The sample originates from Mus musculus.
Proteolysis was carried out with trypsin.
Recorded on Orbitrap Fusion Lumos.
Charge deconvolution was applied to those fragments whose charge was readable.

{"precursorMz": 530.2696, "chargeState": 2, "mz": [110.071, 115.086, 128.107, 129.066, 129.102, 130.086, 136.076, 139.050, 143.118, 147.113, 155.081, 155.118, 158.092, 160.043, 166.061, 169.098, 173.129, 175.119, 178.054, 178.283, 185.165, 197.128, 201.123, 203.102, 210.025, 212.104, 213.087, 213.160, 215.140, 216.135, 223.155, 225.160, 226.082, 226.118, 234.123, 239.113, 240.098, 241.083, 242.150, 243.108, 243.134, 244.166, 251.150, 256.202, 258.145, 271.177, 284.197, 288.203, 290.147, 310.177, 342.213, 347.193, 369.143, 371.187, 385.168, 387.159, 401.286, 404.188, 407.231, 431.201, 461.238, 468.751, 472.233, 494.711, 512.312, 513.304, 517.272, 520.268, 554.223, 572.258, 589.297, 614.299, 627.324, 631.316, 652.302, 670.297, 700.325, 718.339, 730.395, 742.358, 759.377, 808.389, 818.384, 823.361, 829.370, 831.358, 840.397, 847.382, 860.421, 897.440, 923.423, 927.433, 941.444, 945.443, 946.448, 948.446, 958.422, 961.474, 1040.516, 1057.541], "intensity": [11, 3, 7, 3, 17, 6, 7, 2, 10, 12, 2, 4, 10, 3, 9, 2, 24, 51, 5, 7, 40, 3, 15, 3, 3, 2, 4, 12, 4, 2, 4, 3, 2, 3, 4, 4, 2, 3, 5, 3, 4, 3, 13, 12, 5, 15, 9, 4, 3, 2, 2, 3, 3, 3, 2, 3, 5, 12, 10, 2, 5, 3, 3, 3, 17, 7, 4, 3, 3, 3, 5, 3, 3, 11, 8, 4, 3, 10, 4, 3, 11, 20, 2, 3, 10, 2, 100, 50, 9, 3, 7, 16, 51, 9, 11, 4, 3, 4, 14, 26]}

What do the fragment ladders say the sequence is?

Charge 2+ and m/z 530.2696 put the neutral mass of the precursor at 1058.525 Da.

Reading from the C-terminal end, the y series starts at water plus a proton (19.018):
y1 147.113: +128.095 = K
y3 347.193: +200.080 = a mass that would fit A + E
y4 461.238: +114.045 = N
y5 589.297: +128.059 = Q
y6 718.339: +129.042 = E
y7 847.382: +129.043 = E
y8 946.448: +99.066 = V
What is left from the last y ion to MH+: 113.08 = L/I

Result: LVEEQN[200.080]K, incomplete where a mass is shown. Leu and Ile weigh the same, so both are written L.

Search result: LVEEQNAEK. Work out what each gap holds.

200.080 Da is AE, whose residues add up to 200.080.
Total: 1058.524 Da calculated, 1058.525 Da from the precursor.

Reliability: 0.99
Peak labels:
  847.382 y7+
  185.165 a2+
  129.102 y1-H2O+
  213.160 b2+
  147.113 y1+
  946.448 y8+
  829.370 y7-H2O+
  718.339 y6+
  130.086 y1-NH3+
  589.297 y5+
  258.145 y2-H2O+
  461.238 y4+
  347.193 y3+
  700.325 y6-H2O+